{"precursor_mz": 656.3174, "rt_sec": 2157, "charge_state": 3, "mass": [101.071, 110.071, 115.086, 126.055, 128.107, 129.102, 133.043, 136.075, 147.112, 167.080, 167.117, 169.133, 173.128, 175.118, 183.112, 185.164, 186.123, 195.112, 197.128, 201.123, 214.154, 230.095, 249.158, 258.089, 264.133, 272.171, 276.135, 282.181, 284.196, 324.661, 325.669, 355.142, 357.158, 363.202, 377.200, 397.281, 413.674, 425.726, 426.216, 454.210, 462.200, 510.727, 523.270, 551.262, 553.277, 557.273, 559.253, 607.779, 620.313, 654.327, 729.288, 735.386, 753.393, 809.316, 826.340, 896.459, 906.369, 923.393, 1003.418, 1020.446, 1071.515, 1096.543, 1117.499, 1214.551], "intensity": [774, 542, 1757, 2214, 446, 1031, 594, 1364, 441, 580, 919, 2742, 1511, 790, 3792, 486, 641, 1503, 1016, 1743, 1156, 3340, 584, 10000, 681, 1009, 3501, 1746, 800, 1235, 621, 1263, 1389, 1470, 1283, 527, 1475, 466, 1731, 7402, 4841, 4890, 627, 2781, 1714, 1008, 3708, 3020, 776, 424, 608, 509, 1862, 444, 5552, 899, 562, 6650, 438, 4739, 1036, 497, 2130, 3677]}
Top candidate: no peptide assigned
Neutral mass: 1965.930 Da

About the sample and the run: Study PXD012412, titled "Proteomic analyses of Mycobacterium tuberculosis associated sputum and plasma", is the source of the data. Species in the dataset: Mycobacterium tuberculosis and Homo sapiens. Conditions of this sample: extract: FASP tryptic digest. Peptides were produced with trypsin as the protease. Instrument: Q Exactive (fragmentation by HCD).